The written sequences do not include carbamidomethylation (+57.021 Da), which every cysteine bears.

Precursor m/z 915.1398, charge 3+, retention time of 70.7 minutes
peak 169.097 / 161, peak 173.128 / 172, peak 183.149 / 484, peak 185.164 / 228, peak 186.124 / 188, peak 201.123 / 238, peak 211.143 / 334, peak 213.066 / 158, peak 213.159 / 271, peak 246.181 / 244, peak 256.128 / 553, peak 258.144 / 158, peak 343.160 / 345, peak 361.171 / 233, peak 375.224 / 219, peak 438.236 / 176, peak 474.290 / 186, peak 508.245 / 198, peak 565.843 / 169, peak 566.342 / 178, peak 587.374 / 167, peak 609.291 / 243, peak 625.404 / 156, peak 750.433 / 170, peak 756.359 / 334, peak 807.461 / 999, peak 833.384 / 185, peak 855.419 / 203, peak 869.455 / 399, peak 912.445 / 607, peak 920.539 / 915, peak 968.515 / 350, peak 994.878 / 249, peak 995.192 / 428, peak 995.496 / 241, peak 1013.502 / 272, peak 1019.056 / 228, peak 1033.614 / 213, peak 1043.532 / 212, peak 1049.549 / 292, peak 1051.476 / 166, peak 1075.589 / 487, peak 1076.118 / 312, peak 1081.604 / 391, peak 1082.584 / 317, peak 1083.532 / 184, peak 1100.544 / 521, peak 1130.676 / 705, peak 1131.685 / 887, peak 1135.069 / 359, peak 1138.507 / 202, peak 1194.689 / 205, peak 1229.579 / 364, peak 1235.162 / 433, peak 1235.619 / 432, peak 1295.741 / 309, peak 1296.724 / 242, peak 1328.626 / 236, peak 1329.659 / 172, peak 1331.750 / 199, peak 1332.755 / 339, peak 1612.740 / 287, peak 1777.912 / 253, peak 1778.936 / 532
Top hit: SSVSFSWGKPAYDGGSPIIGYLVEVK
Est. probability: 0.75
Runners-up: another sequence or form [0.25]
Observed mass: 2742.398 Da
Peaks accounted for: [(807.461, "y7"), (920.539, "y8"), (1131.685, "y10 isotope"), (1130.676, "y10"), (912.445, "b18^2+"), (256.128, "b3-H2O"), (1235.619, "y23^2+"), (343.160, "b4-H2O"), (1777.912, "y17"), (246.181, "y2"), (361.171, "b4"), (375.224, "y3"), (1033.614, "y9"), (1331.750, "y13"), (508.245, "b5"), (474.290, "y4"), (566.342, "y10^2+ isotope"), (750.433, "y6"), (565.843, "y10^2+"), (587.374, "y5")]

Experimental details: Sample origin: Mus musculus. Peptides were produced with trypsin as the protease. Measured on Orbitrap Fusion Lumos (HCD).